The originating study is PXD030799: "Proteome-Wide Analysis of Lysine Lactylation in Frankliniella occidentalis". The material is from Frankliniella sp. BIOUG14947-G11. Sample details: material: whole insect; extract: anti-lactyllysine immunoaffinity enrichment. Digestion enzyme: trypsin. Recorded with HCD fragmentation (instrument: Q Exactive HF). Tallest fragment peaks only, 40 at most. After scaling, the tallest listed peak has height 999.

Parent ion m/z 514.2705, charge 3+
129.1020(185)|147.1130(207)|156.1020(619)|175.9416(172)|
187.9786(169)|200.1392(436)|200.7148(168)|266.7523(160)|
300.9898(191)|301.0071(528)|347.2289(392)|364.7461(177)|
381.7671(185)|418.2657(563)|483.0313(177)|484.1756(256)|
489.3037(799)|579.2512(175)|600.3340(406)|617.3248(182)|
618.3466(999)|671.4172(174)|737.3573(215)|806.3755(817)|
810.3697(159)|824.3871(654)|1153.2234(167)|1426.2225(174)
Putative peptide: NIIHGSDSVEAAK[Lactyl]K
How sure: 75%
Competing matches: none of these [25%]
Observed mass: 1539.790 Da
Peak identities:
147.11 → y(1)
347.23 → y(2)
418.27 → y(3)
489.30 → y(4)
618.35 → y(5)
737.36 → b(7)
824.39 → b(8)
129.10 → y(1)-H2O
600.33 → y(5)-H2O
806.38 → b(8)-H2O
200.14 → a(2)